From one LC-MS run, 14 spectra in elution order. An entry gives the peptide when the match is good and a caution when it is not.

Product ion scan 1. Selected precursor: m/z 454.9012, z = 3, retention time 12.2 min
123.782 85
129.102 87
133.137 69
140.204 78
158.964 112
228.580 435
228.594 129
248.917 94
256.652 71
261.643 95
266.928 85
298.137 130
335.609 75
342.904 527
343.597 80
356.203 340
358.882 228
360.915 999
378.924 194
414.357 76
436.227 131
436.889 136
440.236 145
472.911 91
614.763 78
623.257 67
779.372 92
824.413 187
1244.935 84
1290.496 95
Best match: unidentified

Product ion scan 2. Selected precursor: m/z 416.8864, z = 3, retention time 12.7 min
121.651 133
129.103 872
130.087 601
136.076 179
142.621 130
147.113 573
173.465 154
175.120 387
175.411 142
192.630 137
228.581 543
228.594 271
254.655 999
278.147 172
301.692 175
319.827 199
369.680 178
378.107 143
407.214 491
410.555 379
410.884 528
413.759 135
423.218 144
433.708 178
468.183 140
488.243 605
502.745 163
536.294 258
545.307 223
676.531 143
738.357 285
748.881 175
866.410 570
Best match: LREHSDQHVK 0.90
What each peak is: 147.113 y1 +K, 536.294 b4, 738.357 b6 +SD, 369.680 b6^2+, 866.410 b7 +Q, 433.708 b7^2+, 129.103 y1-H2O, 130.087 y1-NH3, 410.884 parent-H2O^3+, 468.183 int. HSDQ

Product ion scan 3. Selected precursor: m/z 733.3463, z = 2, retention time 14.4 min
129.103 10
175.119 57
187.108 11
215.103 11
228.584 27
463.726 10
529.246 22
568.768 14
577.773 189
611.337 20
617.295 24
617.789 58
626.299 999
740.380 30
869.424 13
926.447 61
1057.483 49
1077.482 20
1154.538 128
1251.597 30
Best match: VDPPMGEEGNHKR 0.99
What each peak is: 175.119 y1 +R, 611.337 y5, 740.380 y6 +E, 869.424 y7 +E, 926.447 y8 +G, 463.726 y8^2+, 1057.483 y9 +M, 529.246 y9^2+, 1154.538 y10 +P, 577.773 y10^2+, 1251.597 y11 +P, 626.299 y11^2+, 215.103 b2 +VD, 568.768 y10-H2O^2+, 617.295 y11-H2O^2+, 617.789 y11-NH3^2+, 187.108 a2

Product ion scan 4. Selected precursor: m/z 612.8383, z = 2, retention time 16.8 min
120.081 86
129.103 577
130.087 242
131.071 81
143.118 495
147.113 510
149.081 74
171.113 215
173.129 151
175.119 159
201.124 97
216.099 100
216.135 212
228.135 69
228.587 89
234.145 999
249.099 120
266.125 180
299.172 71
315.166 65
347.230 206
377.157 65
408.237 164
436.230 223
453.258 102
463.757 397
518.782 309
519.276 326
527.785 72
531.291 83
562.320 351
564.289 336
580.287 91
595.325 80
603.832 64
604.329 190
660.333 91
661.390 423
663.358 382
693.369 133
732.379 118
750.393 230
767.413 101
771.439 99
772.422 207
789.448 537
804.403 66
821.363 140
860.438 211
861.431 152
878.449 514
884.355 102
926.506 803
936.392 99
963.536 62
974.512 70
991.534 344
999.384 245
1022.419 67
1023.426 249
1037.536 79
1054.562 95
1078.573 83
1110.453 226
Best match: GLQHQVSQISK 0.99
What each peak is: 147.113 y1 +K, 234.145 y2 +S, 347.230 y3 +I, 562.320 y5 +SQ, 661.390 y6 +V, 789.448 y7 +Q, 926.506 y8 +H, 463.757 y8^2+, 1054.562 y9 +Q, 527.785 y9^2+, 171.113 b2 +GL, 299.172 b3 +Q, 436.230 b4 +H, 564.289 b5 +Q, 663.358 b6 +V, 750.393 b7 +S, 878.449 b8 +Q, 991.534 b9 +I, 1078.573 b10 +S, 129.103 y1-H2O, 130.087 y1-NH3, 216.135 y2-H2O, 771.439 y7-H2O, 772.422 y7-NH3, 1037.536 y9-NH3, 518.782 y9-H2O^2+, 519.276 y9-NH3^2+, 732.379 b7-H2O, 860.438 b8-H2O, 861.431 b8-NH3, 974.512 b9-NH3, 143.118 a2, 408.237 a4, 963.536 a9, 603.832 parent-H2O^2+, 604.329 parent-NH3^2+, 173.129 int. IS-CO, 201.124 int. IS, 216.099 int. SQ, 228.135 int. QV, 266.125 int. QH, 315.166 int. QVS

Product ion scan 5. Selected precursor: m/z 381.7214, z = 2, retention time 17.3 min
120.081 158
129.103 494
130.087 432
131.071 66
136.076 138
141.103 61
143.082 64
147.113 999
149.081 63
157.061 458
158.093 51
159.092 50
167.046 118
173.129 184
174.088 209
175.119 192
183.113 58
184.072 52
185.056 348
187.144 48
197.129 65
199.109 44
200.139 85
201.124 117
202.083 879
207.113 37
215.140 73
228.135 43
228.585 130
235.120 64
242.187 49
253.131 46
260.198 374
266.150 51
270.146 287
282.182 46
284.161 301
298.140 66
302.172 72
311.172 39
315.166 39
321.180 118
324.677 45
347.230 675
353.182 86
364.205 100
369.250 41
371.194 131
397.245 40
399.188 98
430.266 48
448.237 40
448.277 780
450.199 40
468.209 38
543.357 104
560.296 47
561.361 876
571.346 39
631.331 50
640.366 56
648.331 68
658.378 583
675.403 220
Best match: SNLTSLK 0.99
What each peak is: 147.113 y1 +K, 260.198 y2 +L, 347.230 y3 +S, 448.277 y4 +T, 561.361 y5 +L, 675.403 y6 +N, 202.083 b2 +SN, 315.166 b3 +L, 129.103 y1-H2O, 130.087 y1-NH3, 242.187 y2-H2O, 430.266 y4-H2O, 543.357 y5-H2O, 658.378 y6-NH3, 184.072 b2-H2O, 185.056 b2-NH3, 298.140 b3-NH3, 399.188 b4-NH3, 174.088 a2, 173.129 int. SL-CO, 183.113 int. SL-H2O, 187.144 int. LT-CO, 197.129 int. LT-H2O, 200.139 int. NL-CO, 201.124 int. SL, 215.140 int. LT, 228.135 int. NL, 284.161 int. LTS-H2O, 302.172 int. LTS

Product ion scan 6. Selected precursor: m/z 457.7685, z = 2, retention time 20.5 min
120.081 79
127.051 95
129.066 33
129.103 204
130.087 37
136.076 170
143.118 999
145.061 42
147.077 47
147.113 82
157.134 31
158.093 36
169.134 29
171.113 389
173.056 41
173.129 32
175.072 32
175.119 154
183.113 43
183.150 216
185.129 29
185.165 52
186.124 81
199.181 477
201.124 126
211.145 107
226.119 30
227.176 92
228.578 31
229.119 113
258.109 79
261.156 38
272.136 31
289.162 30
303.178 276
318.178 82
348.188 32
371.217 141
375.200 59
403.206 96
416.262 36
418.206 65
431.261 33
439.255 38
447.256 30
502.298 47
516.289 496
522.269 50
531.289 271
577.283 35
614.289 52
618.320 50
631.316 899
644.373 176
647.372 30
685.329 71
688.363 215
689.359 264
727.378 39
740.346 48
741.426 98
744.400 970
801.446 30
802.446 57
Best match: LIGEALGKN 0.70; else LLGEEVVR 0.15
What each peak is, assuming the first: 261.156 y2 +KN, 318.178 y3 +G, 431.261 y4 +L, 502.298 y5 +A, 688.363 y7 +GE, 801.446 y8 +I, 227.176 b2 +LI, 199.181 a2
Looks chimeric with: GDPLLDQR, 2+, precursor 457.24. Ions: 173.056 b2, 175.119 y1, 303.178 y2, 418.206 y3, 531.289 y4, 644.373 y5, 741.426 y6

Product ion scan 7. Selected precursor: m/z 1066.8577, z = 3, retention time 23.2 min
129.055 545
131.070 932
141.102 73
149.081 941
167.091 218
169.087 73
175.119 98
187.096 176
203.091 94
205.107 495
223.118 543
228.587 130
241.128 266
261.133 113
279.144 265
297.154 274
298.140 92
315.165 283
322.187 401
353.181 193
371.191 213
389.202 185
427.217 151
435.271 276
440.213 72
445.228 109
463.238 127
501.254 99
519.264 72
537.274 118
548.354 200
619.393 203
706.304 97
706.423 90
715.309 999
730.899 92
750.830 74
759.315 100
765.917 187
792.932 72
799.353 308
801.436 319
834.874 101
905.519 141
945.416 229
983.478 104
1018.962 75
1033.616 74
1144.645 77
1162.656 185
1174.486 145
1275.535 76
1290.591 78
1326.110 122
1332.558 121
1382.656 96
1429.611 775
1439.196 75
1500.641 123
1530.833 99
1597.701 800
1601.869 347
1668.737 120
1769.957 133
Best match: LAHLLASAQKEPEAAAPAPGTGGDSVC(cam)GETHR 0.99
What each peak is: 175.119 y1 +R, 759.315 y6, 945.416 y8 +SV, 1174.486 y11 +GGD, 1275.535 y12 +T, 1332.558 y13 +G, 1429.611 y14 +P, 715.309 y14^2+, 1500.641 y15 +A, 750.830 y15^2+, 1597.701 y16 +P, 799.353 y16^2+, 1668.737 y17 +A, 834.874 y17^2+, 1018.962 y21^2+, 1290.591 y26^2+, 1326.110 y27^2+ +A, 1382.656 y28^2+ +L, 1439.196 y29^2+ +L, 322.187 b3 +LAH, 435.271 b4 +L, 548.354 b5 +L, 619.393 b6 +A, 706.423 b7 +S, 905.519 b9 +AQ, 1033.616 b10 +K, 1162.656 b11 +E, 1530.833 b15, 765.917 b15^2+, 1601.869 b16 +A, 801.436 b16^2+, 1769.957 b18 +PA, 706.304 y14-H2O^2+, 1144.645 b11-H2O, 298.140 int. PEA, 440.213 int. PEAAA

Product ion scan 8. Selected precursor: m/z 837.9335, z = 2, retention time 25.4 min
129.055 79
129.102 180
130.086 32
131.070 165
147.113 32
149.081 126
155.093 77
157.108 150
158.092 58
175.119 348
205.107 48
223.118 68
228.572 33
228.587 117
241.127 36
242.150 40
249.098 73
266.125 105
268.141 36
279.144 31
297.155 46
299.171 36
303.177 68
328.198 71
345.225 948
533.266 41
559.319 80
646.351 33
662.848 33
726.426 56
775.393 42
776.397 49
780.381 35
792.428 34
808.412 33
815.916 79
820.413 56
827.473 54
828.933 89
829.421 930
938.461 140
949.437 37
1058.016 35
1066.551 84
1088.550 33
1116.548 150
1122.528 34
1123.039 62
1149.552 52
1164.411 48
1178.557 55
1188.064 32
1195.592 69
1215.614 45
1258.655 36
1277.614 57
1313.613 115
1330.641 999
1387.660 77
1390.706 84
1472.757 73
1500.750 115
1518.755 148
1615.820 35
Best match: RQIQSLTC(cam)EVDGLR 0.99
What each peak is: 175.119 y1 +R, 345.225 y3 +GL, 559.319 y5 +VD, 949.437 y8 +TC(cam)E, 1149.552 y10 +SL, 1277.614 y11 +Q, 1390.706 y12 +I, 1518.755 y13 +Q, 726.426 b6, 827.473 b7 +T, 1116.548 b9 +C(cam)E, 1215.614 b10 +V, 1330.641 b11 +D, 1387.660 b12 +G, 1500.750 b13 +L, 157.108 y1-H2O, 158.092 y1-NH3, 328.198 y3-NH3, 268.141 b2-NH3, 1313.613 b11-NH3, 1088.550 a9, 1472.757 a13, 828.933 parent-H2O^2+, 829.421 parent-NH3^2+, 242.150 int. QI

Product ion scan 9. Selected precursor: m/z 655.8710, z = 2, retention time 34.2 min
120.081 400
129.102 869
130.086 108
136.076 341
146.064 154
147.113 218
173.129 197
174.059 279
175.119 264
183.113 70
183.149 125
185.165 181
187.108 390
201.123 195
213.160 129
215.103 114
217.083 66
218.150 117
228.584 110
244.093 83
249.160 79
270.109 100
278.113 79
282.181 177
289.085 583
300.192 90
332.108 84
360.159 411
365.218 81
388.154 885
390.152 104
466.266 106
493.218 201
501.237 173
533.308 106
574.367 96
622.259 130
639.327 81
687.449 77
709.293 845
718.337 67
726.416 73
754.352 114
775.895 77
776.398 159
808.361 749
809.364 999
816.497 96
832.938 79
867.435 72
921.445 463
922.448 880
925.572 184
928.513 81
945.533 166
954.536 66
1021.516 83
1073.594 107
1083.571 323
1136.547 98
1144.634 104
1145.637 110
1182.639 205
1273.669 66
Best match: KVEDLFLTFAK 0.90
What each peak is: 147.113 y1 +K, 218.150 y2 +A, 365.218 y3 +F, 466.266 y4 +T, 726.416 y6 +FL, 954.536 y8 +DL, 1083.571 y9 +E, 1182.639 y10 +V, 129.102 y1-H2O, 130.086 y1-NH3, 201.123 y2-NH3, 928.513 b8-H2O, 120.081 imm F
Looks chimeric with: LSVLYNEAQEELSALRK, 3+, precursor 655.02. Ions: 300.192 b3, 574.367 y5, 687.449 y6, 816.497 y7, 945.533 y8, 1073.594 y9, 1144.634 y10, 1273.669 y11

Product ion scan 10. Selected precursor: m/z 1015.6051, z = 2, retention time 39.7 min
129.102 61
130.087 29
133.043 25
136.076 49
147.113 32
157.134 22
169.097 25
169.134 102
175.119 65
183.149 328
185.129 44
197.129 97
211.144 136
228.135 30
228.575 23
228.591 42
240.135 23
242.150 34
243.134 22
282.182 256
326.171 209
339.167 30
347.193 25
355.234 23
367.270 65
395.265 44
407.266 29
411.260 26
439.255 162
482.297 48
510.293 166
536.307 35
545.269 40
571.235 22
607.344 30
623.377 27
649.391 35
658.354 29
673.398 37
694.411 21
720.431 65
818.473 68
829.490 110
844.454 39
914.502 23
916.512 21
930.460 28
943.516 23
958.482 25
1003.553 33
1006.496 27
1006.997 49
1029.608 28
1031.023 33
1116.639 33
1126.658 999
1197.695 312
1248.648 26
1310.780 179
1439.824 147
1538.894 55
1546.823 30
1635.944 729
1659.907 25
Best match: LAPIPVELAPTVGVSVALQR 0.99
What each peak is: 175.119 y1 +R, 673.398 y6, 829.490 y8 +GV, 1029.608 y10 +TV, 1126.658 y11 +P, 1197.695 y12 +A, 1310.780 y13 +L, 1439.824 y14 +E, 1538.894 y15 +V, 1635.944 y16 +P, 818.473 y16^2+, 185.129 b2 +LA, 282.182 b3 +P, 395.265 b4 +I, 720.431 b7 +PVE, 157.134 a2, 367.270 a4, 169.097 int. AP, 169.134 int. PV-CO, 183.149 int. PI-CO, 197.129 int. PV, 211.144 int. PI, 242.150 int. LQ, 243.134 int. EL, 326.171 int. PVE, 407.266 int. PIPV, 439.255 int. IPVE, 510.293 int. PVELA, 536.307 int. PIPVE, 607.344 int. PVELAP, 649.391 int. PIPVEL

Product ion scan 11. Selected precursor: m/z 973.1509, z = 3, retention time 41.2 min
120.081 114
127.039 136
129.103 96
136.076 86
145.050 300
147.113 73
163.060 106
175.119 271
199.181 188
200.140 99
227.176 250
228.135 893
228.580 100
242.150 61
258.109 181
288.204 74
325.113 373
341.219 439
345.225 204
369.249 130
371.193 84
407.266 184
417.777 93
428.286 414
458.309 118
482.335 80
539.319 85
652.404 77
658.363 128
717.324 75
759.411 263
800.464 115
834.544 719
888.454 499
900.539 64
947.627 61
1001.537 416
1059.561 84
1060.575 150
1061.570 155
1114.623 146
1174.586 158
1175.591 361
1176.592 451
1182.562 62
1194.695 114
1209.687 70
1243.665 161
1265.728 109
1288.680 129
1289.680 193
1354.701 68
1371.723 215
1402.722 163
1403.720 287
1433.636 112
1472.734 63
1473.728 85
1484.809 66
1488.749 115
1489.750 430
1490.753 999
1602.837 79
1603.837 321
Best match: LLVEETSC(cam)QQNMIQELIETNQQLR 0.90
What each peak is: 175.119 y1 +R, 288.204 y2 +L, 658.363 y5 +NQQ, 759.411 y6 +T, 888.454 y7 +E, 1001.537 y8 +I, 1114.623 y9 +L, 1243.665 y10 +E, 1371.723 y11 +Q, 1484.809 y12 +I, 227.176 b2 +LL, 1433.636 b12, 1354.701 y11-NH3, 199.181 a2, 371.193 int. IQE
Looks chimeric with: LIAALSTPSQQVQESVASC(cam)LPPLVPAIK, 3+, precursor 973.21. Ions: 147.113 y1, 369.249 b4, 428.286 y4, 482.335 b5, 834.544 y8, 947.627 y9, 1194.695 y11, 1209.687 b12, 1265.728 y12

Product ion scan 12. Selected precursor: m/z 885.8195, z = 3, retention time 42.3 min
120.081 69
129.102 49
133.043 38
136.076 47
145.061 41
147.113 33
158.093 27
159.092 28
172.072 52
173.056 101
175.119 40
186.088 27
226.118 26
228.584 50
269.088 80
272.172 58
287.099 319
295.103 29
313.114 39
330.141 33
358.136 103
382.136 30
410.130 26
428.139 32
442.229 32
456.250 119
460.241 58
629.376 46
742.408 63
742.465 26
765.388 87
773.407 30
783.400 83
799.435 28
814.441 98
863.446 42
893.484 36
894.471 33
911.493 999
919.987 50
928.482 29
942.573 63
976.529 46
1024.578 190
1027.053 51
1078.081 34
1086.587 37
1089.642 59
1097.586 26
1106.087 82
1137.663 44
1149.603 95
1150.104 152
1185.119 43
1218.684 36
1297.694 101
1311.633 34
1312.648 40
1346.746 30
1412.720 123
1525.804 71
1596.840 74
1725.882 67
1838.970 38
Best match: KSDQLGLPQTLQQEFSLINVQIR 0.90
What each peak is: 175.119 y1 +R, 629.376 y5, 742.465 y6 +I, 942.573 y8 +SL, 1089.642 y9 +F, 1218.684 y10 +E, 1346.746 y11 +Q, 742.408 b7, 158.093 y1-NH3, 120.081 imm F

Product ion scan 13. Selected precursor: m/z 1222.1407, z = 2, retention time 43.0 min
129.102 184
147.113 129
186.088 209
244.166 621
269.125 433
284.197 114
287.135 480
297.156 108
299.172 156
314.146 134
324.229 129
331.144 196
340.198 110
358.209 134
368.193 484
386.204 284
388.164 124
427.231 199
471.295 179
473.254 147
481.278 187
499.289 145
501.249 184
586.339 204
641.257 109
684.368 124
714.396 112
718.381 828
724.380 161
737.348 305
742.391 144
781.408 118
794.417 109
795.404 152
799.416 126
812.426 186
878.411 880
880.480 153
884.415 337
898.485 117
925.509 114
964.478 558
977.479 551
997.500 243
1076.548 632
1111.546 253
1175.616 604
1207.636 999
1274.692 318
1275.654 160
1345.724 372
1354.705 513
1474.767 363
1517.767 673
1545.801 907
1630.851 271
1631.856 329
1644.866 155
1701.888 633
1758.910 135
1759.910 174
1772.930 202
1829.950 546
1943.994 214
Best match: GLLC(cam)GLGAGVAEAVVVVC(cam)PMETIK 0.99
What each peak is: 147.113 y1 +K, 718.381 y6, 878.411 y7 +C(cam), 977.479 y8 +V, 1076.548 y9 +V, 1175.616 y10 +V, 1274.692 y11 +V, 1345.724 y12 +A, 1474.767 y13 +E, 1545.801 y14 +A, 1644.866 y15 +V, 1701.888 y16 +G, 1772.930 y17 +A, 1829.950 y18 +G, 284.197 b3 +GLL, 501.249 b5 +C(cam)G, 742.391 b8 +LGA, 799.416 b9 +G, 898.485 b10 +V, 129.102 y1-H2O, 724.380 b8-H2O, 781.408 b9-H2O, 880.480 b10-H2O, 473.254 a5, 714.396 a8, 186.088 int. GAG, 299.172 int. GLGA, 331.144 int. LC(cam)G, 388.164 int. C(cam)GLG

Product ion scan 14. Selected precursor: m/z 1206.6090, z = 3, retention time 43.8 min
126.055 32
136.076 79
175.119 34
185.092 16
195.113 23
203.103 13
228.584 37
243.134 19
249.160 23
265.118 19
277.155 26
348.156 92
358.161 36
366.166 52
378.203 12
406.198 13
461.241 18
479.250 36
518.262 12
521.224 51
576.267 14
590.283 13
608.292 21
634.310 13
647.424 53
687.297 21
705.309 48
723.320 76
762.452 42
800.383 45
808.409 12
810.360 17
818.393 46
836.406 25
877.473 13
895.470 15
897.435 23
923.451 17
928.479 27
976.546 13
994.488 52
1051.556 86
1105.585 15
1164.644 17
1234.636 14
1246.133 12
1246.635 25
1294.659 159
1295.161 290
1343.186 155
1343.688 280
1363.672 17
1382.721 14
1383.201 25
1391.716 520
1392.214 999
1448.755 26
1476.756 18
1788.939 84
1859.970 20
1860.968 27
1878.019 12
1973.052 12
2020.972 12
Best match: TTYLEDLPPPPEYELAPSKLEEEVDDVFLIR 0.99
What each peak is: 175.119 y1 +R, 647.424 y5, 762.452 y6 +D, 877.473 y7 +D, 976.546 y8 +V, 1105.585 y9 +E, 1234.636 y10 +E, 1363.672 y11 +E, 1476.756 y12 +L, 1788.939 y15 +PSK, 1859.970 y16 +A, 1973.052 y17 +L, 1051.556 y18^2+ +E, 1246.133 y21^2+ +PEY, 1294.659 y22^2+ +P, 1343.186 y23^2+ +P, 1391.716 y24^2+ +P, 203.103 b2 +TT, 366.166 b3 +Y, 479.250 b4 +L, 608.292 b5 +E, 723.320 b6 +D, 836.406 b7 +L, 1383.201 y24-NH3^2+, 185.092 b2-H2O, 348.156 b3-H2O, 461.241 b4-H2O, 590.283 b5-H2O, 705.309 b6-H2O, 818.393 b7-H2O, 808.409 a7, 195.113 int. PP, 243.134 int. LE, 249.160 int. YL-CO, 265.118 int. TY, 277.155 int. YL, 358.161 int. LED, 378.203 int. TYL, 406.198 int. YLE, 518.262 int. PPPPE, 521.224 int. YLED, 136.076 imm Y, 1246.635 y21^2+ M+1, 1295.161 y22^2+ M+1, 1343.688 y23^2+ M+1, 1392.214 y24^2+ M+1, 1860.968 y16 M+1

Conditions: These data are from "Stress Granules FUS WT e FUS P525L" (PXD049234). Species of origin: Homo sapiens. The study characterises the protein content of stress granules in a neural human cell model carrying wild-type FUS or the ALS-linked FUS P525L mutant. Stress granules induced by arsenite were immunoprecipitated through GFP-tagged G3BP1, with beads-only controls, in triplicate. Recorded for this sample: material: stress granule immunoprecipitate; genotype: FUS P525L; treatment: anti-GFP pull-down (GFP-G3BP1); stress: sodium arsenite 0.5 mM. Proteolysis was carried out with trypsin. The fragmentation method was HCD, and the measurements were made on Orbitrap Exploris 480.